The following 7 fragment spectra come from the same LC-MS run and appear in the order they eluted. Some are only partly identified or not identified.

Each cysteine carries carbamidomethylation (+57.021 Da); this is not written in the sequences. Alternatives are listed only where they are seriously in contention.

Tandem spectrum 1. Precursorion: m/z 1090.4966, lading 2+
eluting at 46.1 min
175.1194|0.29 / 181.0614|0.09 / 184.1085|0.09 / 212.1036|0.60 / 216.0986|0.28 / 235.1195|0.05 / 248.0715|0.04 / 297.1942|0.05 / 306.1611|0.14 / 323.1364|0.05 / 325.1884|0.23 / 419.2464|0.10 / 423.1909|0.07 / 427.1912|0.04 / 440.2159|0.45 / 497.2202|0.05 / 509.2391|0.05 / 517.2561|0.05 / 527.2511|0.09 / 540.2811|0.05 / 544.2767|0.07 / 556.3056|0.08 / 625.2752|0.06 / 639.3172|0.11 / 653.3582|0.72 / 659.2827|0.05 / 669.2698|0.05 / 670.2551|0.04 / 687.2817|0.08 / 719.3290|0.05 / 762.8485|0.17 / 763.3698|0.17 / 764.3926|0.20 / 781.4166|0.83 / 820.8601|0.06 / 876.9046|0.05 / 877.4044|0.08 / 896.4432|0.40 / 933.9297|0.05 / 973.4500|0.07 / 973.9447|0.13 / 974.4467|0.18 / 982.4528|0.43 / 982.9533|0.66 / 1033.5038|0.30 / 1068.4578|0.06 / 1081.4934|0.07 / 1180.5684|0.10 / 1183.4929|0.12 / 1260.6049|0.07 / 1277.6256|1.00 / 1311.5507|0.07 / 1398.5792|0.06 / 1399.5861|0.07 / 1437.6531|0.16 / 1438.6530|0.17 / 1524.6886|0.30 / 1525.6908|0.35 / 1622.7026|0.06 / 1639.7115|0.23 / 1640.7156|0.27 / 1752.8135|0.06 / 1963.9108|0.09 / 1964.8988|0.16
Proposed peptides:
* SQPNLDSCPFHDQPHLMR isolated at M+1	0.99
Peak assignments: 1277.6256 y10, 781.4166 y6, 653.3582 y5, 982.9533 y16^2 iso1, 212.1036 internal PN, 440.2159 internal PNLD, 982.4528 y16^2, 896.4432 y7, 1525.6908 y12 iso1, 1524.6886 y12, 1033.5038 y8, 175.1194 y1, 216.0986 b2, 1640.7156 y13 iso1, 325.1884 internal PNL, 1639.7115 y13, 764.3926 y6-NH3, 974.4467 y16-NH3^2 iso1, 762.8485 y12^2, 1438.6530 y11 iso1, 1437.6531 y11, 1964.8988 y16 iso1, 306.1611 y2, 973.9447 y16-NH3^2, 639.3172 y10^2, 419.2464 y3, 1180.5684 y9, 1963.9108 y16, 527.2511 internal PNLDS, 184.1085 internal PN-CO, 877.4044 y14^2 iso1, 687.2817 internal PNLDSC, 556.3056 y4, 1260.6049 y10-NH3, 973.4500 y16-H2O^2, 1081.4934 prec-NH3^2, 1399.5861 b12 iso1, 1398.5792 b12, 1752.8135 y14, 1622.7026 y13-NH3, 625.2752 internal PFHDQ, 876.9046 y14^2, 497.2202 internal PFHD, 540.2811 b5, 933.9297 y15^2, 235.1195 internal PH, 719.3290 y11^2, 427.1912 b4, 248.0715 internal SC

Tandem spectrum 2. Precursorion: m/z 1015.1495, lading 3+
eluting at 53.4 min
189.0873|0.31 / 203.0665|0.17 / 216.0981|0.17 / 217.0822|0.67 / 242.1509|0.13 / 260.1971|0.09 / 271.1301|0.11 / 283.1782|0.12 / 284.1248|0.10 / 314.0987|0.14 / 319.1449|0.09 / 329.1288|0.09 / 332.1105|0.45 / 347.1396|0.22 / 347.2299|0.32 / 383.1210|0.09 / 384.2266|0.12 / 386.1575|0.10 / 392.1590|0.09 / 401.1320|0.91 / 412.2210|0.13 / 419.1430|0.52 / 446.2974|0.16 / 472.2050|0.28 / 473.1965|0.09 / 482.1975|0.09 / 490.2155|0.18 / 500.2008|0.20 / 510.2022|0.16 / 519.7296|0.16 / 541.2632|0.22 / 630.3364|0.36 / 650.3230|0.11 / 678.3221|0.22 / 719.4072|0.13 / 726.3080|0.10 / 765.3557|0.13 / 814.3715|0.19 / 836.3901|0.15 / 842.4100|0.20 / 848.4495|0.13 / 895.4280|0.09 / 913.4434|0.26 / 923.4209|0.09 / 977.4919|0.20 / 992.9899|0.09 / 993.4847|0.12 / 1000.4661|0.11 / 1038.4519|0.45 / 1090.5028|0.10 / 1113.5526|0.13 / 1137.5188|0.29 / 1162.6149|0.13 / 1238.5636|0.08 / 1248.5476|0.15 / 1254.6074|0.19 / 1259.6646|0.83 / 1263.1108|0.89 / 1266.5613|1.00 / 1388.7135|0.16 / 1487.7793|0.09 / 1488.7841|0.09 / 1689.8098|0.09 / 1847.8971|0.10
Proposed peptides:
* SEDSVPGSGIEHSASDVEPGKEESWVSIK isolated at M+1	0.99
Peak assignments: 401.1320 b4-H2O, 1263.1108 y24^2, 1259.6646 y11, 217.0822 b2, 419.1430 b4, 332.1105 b3, 630.3364 y11^2, 347.2299 y3, 189.0873 a2, 541.2632 internal PGKEE, 500.2008 b5-H2O, 977.4919 y8, 1254.6074 y24-NH3^2, 203.0665 internal DS, 446.2974 y4, 1388.7135 y12, 314.0987 b3-H2O, 412.2210 internal EPGK, 1162.6149 y10, 719.4072 y6, 848.4495 y7, 283.1782 internal PGK, 993.4847 y18^2 iso1, 284.1248 internal EPG, 1847.8971 y17, 1488.7841 y13 iso1, 260.1971 y2, 992.9899 y18^2, 1487.7793 y13, 1689.8098 y15

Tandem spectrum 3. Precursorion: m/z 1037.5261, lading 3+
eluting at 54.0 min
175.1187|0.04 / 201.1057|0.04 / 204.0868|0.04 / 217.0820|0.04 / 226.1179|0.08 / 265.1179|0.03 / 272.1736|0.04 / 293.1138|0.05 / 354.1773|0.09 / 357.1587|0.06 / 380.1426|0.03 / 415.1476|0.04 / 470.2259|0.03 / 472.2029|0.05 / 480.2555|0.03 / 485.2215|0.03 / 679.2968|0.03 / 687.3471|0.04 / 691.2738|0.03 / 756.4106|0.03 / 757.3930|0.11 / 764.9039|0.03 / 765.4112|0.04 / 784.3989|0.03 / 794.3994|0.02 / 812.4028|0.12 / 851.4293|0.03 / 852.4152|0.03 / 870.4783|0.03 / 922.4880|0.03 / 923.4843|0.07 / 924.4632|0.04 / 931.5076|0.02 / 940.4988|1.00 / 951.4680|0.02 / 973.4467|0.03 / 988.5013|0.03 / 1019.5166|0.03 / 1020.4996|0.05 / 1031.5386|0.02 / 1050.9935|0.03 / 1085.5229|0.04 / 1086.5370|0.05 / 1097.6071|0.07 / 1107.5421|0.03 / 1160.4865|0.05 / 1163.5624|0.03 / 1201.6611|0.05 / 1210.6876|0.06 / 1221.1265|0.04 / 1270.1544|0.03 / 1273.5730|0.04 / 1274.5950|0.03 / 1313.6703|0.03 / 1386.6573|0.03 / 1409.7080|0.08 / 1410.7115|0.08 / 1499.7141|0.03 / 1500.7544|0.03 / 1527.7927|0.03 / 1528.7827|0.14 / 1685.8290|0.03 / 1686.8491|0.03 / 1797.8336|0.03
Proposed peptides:
* MPQQSVLLLHACAHNPTGVDPRPEQWK isolated at M+1	0.50
* MPQQSVLLLHACAHN[Deamidated]PTGVDPRPEQWK	0.05
* something unlisted	0.45
Peak assignments (top candidate): 940.4988 y7, 354.1773 internal PQQ, 226.1179 internal PQ, 1410.7115 y12 iso1, 1409.7080 y12, 923.4843 y7-NH3, 357.1587 b3, 1201.6611 b11-NH3, 1085.5229 b20^2, 687.3471 y5, 201.1057 a2, 470.2259 internal PTGVD, 1019.5166 b19-NH3^2, 485.2215 b4, 480.2555 internal PRPE, 973.4467 y17-NH3^2, 756.4106 a7, 922.4880 y7-H2O, 784.3989 b7, 1163.5624 y20^2

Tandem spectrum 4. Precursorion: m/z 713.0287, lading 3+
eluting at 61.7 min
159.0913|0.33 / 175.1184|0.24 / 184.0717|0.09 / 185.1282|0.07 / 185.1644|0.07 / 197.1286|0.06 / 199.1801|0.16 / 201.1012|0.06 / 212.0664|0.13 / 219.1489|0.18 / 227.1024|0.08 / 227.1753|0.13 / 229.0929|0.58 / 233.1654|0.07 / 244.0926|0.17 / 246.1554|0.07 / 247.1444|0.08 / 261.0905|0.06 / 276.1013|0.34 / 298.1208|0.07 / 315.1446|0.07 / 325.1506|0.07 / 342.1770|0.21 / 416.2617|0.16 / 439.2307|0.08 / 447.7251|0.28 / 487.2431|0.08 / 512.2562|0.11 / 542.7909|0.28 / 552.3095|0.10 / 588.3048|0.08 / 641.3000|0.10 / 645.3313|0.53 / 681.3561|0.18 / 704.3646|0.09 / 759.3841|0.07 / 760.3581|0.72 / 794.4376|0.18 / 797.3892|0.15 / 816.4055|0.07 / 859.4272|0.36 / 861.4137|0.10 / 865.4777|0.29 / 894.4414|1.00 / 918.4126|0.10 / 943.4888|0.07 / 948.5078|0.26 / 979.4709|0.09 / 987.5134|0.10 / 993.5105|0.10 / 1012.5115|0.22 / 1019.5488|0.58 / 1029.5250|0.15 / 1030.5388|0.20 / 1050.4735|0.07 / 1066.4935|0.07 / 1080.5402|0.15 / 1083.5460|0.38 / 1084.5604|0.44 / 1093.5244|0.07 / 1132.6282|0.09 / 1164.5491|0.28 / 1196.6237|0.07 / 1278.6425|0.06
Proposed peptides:
* VFFVHEGYQGLVDGGDQIR isolated at M+1	0.99
Peak assignments: 760.3581 y7, 645.3313 y6, 859.4272 y8, 1164.5491 b10, 175.1184 y1, 1012.5115 y10-NH3, 219.1489 a2, 416.2617 y3, 1029.5250 y10, 979.4709 b8, 247.1444 b2, 588.3048 y5, 816.4055 b7, 759.3841 b6

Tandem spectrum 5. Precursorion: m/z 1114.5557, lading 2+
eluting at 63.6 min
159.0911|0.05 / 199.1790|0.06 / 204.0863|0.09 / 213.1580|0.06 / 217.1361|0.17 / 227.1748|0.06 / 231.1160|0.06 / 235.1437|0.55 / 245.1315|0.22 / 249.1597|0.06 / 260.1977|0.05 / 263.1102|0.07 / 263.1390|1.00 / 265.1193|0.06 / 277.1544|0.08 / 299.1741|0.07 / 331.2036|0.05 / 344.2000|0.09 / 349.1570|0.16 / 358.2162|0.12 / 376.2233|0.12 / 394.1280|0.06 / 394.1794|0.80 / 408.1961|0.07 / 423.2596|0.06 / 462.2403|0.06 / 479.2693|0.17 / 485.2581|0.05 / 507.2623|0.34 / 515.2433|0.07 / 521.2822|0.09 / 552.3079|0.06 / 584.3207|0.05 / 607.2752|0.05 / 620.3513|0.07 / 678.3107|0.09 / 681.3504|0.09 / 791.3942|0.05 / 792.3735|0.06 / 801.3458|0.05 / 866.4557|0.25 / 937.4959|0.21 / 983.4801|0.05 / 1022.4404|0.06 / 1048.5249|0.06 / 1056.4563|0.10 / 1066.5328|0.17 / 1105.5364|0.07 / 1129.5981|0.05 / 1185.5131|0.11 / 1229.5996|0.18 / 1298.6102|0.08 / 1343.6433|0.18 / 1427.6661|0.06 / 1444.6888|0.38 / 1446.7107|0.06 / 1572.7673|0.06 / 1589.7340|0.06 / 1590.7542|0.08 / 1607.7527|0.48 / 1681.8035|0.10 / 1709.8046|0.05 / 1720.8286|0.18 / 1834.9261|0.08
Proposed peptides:
* YVMLIYTNYEAGKEEYLK isolated at M+1	0.99
Peak assignments: 263.1390 b2, 394.1794 b3, 235.1437 a2, 1607.7527 y13, 1444.6888 y12, 507.2623 b4, 866.4557 y7, 245.1315 b2-H2O, 937.4959 y8, 1229.5996 y10, 1720.8286 y14, 1343.6433 y11, 479.2693 a4, 1066.5328 y9, 358.2162 internal MLI, 344.2000 internal VML, 681.3504 y5, 1590.7542 y13-NH3, 277.1544 internal IY, 620.3513 b5, 1105.5364 prec-NH3^2, 231.1160 internal VM, 552.3079 y4, 1427.6661 y12-NH3, 423.2596 y3, 265.1193 internal YT, 199.1790 internal LI-CO, 1048.5249 y9-H2O, 249.1597 internal IY-CO, 1589.7340 y13-H2O, 227.1748 internal LI, 260.1977 y2

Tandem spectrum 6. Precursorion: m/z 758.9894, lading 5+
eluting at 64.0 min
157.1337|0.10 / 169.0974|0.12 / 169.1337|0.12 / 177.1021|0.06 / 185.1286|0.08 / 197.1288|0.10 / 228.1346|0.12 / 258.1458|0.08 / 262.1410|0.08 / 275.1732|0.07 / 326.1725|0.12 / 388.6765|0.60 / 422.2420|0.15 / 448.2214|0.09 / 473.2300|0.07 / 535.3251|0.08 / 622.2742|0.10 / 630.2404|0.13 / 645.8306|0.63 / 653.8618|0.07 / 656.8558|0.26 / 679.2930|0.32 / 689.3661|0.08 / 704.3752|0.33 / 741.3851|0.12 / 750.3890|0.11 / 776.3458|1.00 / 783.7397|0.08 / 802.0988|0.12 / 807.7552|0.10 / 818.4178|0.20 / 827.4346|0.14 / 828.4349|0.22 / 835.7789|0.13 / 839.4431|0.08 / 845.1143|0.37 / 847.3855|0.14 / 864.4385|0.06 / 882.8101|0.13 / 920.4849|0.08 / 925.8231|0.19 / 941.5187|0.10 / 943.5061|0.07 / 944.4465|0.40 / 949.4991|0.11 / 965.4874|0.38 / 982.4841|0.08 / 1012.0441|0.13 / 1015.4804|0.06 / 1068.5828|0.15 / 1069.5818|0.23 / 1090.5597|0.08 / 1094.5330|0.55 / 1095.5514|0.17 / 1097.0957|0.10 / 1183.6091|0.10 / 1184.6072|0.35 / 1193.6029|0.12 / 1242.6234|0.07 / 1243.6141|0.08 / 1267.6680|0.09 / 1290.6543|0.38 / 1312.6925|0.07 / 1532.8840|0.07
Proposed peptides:
* LAQELRPQIQELLHSEHLGPNELEAPAPGGSSEDK isolated at M+1	0.90
* LAQELRPQIQELLHSEHLGPN[Deamidated]ELEAPAPGGSSEDK	0.10
Peak assignments (top candidate): 776.3458 y8, 388.6765 y8^2, 944.4465 y10, 845.1143 b22^3, 679.2930 y7, 925.8231 b24^3, 1068.5828 b18^2, 847.3855 y9, 882.8101 b23^3, 1012.0441 b17^2, 802.0988 b21^3, 949.4991 b25^3, 622.2742 y6, 157.1337 a2, 1097.0957 b19^2, 262.1410 y2, 185.1286 b2, 1532.8840 b13, 943.5061 b16^2, 653.8618 b11^2, 1242.6234 y24^2, 1015.4804 y11

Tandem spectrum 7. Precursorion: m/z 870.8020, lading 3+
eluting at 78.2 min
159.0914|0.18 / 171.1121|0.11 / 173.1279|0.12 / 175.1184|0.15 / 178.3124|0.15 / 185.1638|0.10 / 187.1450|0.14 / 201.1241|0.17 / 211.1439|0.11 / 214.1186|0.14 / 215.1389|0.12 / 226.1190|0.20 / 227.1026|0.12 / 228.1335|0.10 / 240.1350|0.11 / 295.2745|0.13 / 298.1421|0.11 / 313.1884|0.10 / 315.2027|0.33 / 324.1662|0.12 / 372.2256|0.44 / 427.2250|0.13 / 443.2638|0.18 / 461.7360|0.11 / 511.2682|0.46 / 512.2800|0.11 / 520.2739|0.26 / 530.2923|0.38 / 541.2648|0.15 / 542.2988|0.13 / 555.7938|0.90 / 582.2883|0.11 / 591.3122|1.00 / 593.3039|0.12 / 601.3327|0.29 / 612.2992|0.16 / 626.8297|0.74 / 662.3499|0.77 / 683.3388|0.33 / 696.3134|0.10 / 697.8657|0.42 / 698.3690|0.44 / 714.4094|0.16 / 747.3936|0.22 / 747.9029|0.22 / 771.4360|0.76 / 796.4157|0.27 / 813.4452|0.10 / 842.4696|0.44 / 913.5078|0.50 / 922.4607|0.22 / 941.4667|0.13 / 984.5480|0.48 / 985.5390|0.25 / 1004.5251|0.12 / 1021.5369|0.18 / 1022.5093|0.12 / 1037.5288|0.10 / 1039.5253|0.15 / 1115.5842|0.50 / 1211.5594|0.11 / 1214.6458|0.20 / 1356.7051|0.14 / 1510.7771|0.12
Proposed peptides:
* TPEAAAAAIGSVAAAAAVMAAAGIASAGPAK isolated at M+2	0.95
Peak assignments: 771.4360 y9, 913.5078 y11, 1115.5842 y13, 984.5480 y12, 372.2256 y4, 842.4696 y10, 530.2923 y6, 683.3388 b8, 315.2027 y3, 601.3327 y7, 796.4157 b9, 922.4607 b11-H2O, 1214.6458 y14, 226.1190 internal AGP, 443.2638 y5, 1021.5369 b12-H2O, 201.1241 y2-NH3, 714.4094 y8, 612.2992 b7, 1039.5253 b12, 541.2648 b6, 1356.7051 y16, 214.1186 internal AAA, 227.1026 internal PE, 512.2800 y6-H2O, 298.1421 internal PEA, 171.1121 a2, 313.1884 internal AAIG

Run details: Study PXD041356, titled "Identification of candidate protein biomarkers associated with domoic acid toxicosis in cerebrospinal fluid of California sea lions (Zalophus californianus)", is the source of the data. The sample comes from Zalophus californianus. Proteomics of cerebrospinal fluid from stranded California sea lions to find candidate biomarkers of domoic acid toxicosis. Animals were grouped as acute toxicosis (n=8), chronic toxicosis (n=19) or no toxicosis (n=13), with 40 post-mortem CSF samples analysed label-free. Sample details: material: cerebrospinal fluid; setting: stranded animals in rehabilitation, collected post-mortem. Cleavage enzyme: trypsin. Recorded on Orbitrap Fusion Lumos.